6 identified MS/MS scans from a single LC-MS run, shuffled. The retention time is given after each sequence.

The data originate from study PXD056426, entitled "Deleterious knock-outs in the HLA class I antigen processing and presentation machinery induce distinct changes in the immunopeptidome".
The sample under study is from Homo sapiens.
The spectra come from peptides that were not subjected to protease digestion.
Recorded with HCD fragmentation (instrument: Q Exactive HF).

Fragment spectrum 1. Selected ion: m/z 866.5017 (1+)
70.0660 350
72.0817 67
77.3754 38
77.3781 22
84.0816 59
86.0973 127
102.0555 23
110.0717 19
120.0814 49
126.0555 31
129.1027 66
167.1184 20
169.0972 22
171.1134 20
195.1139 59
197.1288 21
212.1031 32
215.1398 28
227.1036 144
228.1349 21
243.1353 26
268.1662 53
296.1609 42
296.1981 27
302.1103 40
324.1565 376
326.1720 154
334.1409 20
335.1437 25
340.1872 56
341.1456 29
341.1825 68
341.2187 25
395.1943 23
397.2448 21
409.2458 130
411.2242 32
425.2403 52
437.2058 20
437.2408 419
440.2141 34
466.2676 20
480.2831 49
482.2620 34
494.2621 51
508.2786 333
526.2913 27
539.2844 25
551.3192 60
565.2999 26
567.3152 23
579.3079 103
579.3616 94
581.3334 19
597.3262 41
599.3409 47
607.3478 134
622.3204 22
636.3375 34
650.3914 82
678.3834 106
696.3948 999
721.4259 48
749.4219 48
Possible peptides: {"GLPPEIAAV": "90%", "GIPPELQI": "5%"}
Different peptides fit this precursor.
Annotation (top candidate): 70.0660: imm. P, 72.0817: imm. V, 86.0973: imm. L/I, 102.0555: imm. E, 171.1134: b2, 268.1662: b3, 324.1565: internal PPE, 340.1872: internal PEI, 411.2242: internal PEIA, 437.2408: internal LPPE, 466.2676: a5, 482.2620: internal PEIAA, 494.2621: b5, 508.2786: internal PPEIA, 581.3334: y6-H2O, 599.3409: y6, 607.3478: b6, 650.3914: a7, 678.3834: b7, 696.3948: y7, 721.4259: a8, 749.4219: b8
Retention time: 91.7 min

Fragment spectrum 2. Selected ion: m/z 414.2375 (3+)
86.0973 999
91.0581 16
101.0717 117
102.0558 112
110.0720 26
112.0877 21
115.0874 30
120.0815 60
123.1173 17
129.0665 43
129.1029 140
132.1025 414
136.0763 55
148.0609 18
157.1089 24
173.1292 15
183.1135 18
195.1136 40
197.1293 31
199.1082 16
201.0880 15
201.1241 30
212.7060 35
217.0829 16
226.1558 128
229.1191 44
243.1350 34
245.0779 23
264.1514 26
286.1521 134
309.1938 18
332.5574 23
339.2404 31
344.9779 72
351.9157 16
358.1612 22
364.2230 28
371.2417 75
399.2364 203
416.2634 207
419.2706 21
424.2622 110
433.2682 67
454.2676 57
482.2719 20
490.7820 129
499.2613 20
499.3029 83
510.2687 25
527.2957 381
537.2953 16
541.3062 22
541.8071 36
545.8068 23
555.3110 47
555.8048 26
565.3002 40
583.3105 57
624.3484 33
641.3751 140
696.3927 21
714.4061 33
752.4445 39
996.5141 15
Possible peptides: {"RELQPKLDEL": "99%"}
Annotation: 86.0973: imm. L/I, 101.0717: imm. Q, 102.0558: imm. E, 112.0877: imm. R-NH3, 132.1025: y1, 201.1241: internal LD-CO, 217.0829: internal DE-CO, 226.1558: internal PK, 229.1191: internal LD, 243.1350: y2-H2O, 245.0779: internal DE, 264.1514: b4++, 286.1521: b2, 339.2404: internal PKL, 358.1612: y3-H2O, 371.2417: a3, 399.2364: b3, 424.2622: b7-H2O++, 433.2682: b7++, 454.2676: internal PKLD, 482.2719: b8-NH3++, 490.7820: b8++, 499.3029: a4, 510.2687: b4-NH3, 527.2957: b4, 583.3105: internal PKLDE, 624.3484: b5, 696.3927: y6-H2O, 714.4061: y6, 752.4445: b6
Retention time: 57.8 min

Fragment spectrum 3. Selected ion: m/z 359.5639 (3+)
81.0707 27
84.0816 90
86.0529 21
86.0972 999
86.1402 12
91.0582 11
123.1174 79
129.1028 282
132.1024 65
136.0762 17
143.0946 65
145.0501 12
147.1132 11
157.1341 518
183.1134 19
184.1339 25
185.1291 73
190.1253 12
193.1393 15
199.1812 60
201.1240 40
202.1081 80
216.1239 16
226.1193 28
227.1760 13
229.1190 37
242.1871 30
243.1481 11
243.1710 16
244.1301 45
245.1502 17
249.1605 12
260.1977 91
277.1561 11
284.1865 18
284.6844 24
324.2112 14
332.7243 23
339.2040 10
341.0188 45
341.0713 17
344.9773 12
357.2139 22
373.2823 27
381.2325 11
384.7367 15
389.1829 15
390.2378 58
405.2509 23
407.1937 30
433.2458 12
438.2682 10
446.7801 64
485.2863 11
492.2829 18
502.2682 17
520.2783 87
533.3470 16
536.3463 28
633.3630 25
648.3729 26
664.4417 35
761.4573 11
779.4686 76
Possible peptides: {"AIIDKYIKL": "99%"}
Annotation: 84.0816: imm. K-NH3, 86.0972: imm. L/I, 132.1024: y1, 136.0762: imm. Y, 157.1341: a2, 185.1291: b2, 199.1812: internal II-CO, 201.1240: internal ID-CO, 227.1760: internal II, 229.1190: internal ID, 242.1871: y2-H2O, 243.1710: y2-NH3, 244.1301: internal DK, 249.1605: internal YI-CO, 260.1977: y2, 277.1561: internal YI, 324.2112: y5-NH3++, 332.7243: y5++, 357.2139: internal IDK, 373.2823: y3, 381.2325: y6-H2O++, 390.2378: y6++, 405.2509: internal KYI, 407.1937: internal DKY, 438.2682: y7-NH3++, 446.7801: y7++, 520.2783: internal IDKY, 533.3470: internal KYIK, 536.3463: y4, 664.4417: y5, 761.4573: y6-H2O, 779.4686: y6
Retention time: 80.1 min

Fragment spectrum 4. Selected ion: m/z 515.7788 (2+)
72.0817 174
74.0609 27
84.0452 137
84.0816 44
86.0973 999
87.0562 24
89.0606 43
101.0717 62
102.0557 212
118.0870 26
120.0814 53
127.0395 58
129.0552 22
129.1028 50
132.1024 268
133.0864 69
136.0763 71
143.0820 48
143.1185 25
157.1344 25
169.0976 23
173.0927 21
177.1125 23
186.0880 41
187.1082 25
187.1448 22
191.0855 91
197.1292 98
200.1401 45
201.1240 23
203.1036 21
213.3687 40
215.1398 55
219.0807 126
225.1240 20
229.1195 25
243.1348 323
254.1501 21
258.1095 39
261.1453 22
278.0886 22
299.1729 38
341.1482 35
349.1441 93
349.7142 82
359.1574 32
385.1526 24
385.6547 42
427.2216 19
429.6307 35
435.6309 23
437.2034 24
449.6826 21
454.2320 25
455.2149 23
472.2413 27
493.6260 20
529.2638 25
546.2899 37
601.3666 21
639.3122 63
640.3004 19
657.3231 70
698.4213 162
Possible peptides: {"QETIGQIEL": "99%"}
Annotation: 74.0609: imm. T, 84.0452: imm. E-H2O, 86.0973: imm. L/I, 101.0717: a1, 102.0557: imm. E, 132.1024: y1, 186.0880: internal GQ, 187.1448: internal TI-CO, 197.1292: internal TI-H2O, 215.1398: internal TI, 243.1348: y2-H2O, 258.1095: b2, 261.1453: y2, 299.1729: internal IGQ, 341.1482: b3-H2O, 359.1574: b3, 454.2320: b4-H2O, 455.2149: b4-NH3, 472.2413: b4, 529.2638: b5, 639.3122: b6-H2O, 640.3004: b6-NH3, 657.3231: b6
Retention time: 90.3 min

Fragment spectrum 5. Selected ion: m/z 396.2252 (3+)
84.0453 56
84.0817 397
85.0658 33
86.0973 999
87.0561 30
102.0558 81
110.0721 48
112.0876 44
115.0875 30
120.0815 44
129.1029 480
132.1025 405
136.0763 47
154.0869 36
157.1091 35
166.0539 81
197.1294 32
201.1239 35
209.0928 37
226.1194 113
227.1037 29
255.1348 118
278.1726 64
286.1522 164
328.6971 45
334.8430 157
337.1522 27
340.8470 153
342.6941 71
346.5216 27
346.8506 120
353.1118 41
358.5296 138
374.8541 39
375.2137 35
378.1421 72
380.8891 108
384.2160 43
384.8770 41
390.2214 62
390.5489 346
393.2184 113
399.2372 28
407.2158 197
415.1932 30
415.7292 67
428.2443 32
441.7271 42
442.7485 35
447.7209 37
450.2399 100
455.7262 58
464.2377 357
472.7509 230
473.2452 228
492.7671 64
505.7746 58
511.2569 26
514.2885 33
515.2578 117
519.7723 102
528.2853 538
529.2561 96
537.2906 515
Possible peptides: {"REIREENKL": "99%"}
Annotation: 84.0453: imm. E-H2O, 84.0817: imm. K-NH3, 86.0973: imm. L/I, 87.0561: imm. N, 102.0558: imm. E, 112.0876: imm. R-NH3, 132.1025: y1, 278.1726: b4++, 286.1522: b2, 342.6941: b5++, 390.2214: prec-H2O+++, 390.5489: prec-NH3+++, 399.2372: b3, 407.2158: b6++, 415.1932: internal REE, 442.7485: y7-NH3++, 455.7262: b7-NH3++, 464.2377: b7++, 519.7723: b8-NH3++, 528.2853: b8++
Retention time: 19.5 min

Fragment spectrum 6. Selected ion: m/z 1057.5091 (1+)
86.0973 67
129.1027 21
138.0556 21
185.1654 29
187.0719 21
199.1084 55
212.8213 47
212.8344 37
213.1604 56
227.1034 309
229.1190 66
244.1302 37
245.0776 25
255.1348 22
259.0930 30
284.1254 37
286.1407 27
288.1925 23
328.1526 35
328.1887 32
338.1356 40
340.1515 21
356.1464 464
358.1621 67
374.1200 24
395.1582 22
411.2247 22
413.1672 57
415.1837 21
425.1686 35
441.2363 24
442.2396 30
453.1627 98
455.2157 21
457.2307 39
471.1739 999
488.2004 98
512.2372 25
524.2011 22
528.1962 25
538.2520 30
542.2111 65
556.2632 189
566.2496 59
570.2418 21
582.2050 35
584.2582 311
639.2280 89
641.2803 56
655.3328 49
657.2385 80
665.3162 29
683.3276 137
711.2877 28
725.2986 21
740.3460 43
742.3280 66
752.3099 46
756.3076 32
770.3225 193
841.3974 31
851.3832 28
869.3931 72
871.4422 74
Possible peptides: {"GEPEEDIVGL": "99%"}
Annotation: 86.0973: imm. L/I, 187.0719: b2, 284.1254: b3, 288.1925: y3, 413.1672: b4, 524.2011: b5-H2O, 542.2111: b5, 639.2280: b6-H2O, 657.2385: b6, 742.3280: a7, 752.3099: b7-H2O, 770.3225: b7, 841.3974: a8, 851.3832: b8-H2O, 869.3931: b8, 871.4422: y8
Retention time: 86.3 min